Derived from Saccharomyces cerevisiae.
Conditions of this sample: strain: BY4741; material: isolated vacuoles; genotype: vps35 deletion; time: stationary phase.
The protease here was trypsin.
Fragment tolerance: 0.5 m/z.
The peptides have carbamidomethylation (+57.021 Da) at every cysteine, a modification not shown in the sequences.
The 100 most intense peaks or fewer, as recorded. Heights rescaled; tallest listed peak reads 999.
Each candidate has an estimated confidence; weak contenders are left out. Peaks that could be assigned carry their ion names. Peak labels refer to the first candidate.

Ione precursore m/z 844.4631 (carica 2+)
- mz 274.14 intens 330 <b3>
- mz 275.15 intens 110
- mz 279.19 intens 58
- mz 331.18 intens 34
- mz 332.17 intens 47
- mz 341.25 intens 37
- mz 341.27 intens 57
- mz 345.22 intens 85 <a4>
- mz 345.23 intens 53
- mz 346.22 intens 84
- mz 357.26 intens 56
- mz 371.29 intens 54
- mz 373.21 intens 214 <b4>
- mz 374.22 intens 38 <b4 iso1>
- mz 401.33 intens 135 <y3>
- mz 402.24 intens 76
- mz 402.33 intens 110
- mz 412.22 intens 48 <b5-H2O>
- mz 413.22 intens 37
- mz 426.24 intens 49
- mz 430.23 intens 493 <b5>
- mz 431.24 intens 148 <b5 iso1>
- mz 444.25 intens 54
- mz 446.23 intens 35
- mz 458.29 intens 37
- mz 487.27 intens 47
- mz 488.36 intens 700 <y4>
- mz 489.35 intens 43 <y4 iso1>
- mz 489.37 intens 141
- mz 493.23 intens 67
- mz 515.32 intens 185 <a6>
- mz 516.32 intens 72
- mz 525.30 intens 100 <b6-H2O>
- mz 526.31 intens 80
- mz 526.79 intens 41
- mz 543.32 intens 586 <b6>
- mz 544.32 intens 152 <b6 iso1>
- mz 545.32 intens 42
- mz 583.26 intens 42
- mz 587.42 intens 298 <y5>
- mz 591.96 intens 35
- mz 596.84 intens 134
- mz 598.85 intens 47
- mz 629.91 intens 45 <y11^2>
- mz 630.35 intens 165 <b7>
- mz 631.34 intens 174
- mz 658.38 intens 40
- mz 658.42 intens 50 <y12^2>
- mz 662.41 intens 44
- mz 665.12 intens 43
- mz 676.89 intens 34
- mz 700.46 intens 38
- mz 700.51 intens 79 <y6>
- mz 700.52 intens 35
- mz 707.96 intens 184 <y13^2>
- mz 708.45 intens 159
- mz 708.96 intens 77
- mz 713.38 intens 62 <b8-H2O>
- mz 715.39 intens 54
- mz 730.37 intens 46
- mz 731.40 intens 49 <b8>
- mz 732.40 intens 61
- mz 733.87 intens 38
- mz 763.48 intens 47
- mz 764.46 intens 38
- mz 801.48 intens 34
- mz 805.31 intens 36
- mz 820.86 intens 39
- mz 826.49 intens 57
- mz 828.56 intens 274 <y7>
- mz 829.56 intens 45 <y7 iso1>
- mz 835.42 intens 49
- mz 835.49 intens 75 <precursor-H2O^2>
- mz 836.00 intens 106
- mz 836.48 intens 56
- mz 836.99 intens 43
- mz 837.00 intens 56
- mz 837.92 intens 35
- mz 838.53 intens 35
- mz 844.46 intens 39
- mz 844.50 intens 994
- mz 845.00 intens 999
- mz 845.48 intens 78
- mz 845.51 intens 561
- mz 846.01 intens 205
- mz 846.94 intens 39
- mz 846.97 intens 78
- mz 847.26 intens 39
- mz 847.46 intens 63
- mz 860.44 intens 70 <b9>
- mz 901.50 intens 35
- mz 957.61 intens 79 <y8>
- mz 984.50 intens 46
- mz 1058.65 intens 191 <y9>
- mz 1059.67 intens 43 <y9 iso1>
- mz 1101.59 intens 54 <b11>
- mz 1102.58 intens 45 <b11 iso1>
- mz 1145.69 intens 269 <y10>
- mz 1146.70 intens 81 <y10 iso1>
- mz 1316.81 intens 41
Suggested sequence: SGEVGLSTEQLVSIIR [99%]
Modified residues: none; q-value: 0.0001; Observed mass: 1686.912 Da; Residues whose order the peaks leave open: S1-E3, I14-R16